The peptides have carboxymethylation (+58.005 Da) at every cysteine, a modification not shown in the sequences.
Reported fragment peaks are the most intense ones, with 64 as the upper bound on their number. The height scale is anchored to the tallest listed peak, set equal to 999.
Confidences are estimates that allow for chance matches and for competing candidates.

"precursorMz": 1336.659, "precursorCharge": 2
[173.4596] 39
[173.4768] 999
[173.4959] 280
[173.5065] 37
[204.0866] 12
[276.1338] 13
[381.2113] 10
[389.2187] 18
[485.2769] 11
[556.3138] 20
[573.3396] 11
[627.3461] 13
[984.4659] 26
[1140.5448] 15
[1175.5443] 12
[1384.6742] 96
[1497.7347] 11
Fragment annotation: 381.2113 -> y3 +FSK; 984.4659 -> y9; 1140.5448 -> y11 +GV; 1384.6742 -> y13 +PF; 1497.7347 -> y14 +I; 276.1338 -> b2 +QF; 389.2187 -> b3 +L; 573.3396 -> b5 +LA; 1175.5443 -> b11; 485.2769 -> b4-NH3; 556.3138 -> b5-NH3; 627.3461 -> b6-NH3
Candidate: QFLLAAEATDDIPFGVTSNSDVFSK (90%)
PTMs: none
Share of listed intensity explained: 16%
Cleavages seen: 8 of 24
Precursor neutral mass: 2671.303 Da

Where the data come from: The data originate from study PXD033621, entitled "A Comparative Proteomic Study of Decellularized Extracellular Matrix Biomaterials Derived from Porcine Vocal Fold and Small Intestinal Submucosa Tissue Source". Source organism: Sus scrofa. Experimental condition: material: vocal fold; treatment: native (not decellularized). The protease used was trypsin. The spectra were recorded on Orbitrap Fusion.